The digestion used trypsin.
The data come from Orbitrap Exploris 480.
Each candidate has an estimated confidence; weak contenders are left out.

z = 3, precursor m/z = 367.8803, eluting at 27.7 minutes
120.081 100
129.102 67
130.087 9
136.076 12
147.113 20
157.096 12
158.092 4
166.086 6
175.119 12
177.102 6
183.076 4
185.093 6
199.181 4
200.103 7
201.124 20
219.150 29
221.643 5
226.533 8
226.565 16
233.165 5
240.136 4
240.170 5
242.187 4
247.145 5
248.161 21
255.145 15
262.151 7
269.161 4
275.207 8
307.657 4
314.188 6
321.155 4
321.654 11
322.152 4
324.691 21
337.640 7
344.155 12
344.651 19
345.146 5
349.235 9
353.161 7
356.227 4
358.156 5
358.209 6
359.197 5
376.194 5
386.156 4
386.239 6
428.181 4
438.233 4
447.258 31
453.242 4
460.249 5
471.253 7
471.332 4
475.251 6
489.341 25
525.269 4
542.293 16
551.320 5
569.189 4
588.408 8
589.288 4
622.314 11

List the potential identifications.
#1 DIKNALAQTK, almost certain

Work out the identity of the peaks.
y1: 147.11
y2: 248.16
y4: 447.26
b4: 471.25
b5: 542.29
y1-18: 129.10
y1-17: 130.09
y3-18: 358.21
y3-17: 359.20
b4-18: 453.24
b5-17: 525.27
a2: 201.12
precursor(2+): 551.32

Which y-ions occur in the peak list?
y1, y2 and y4.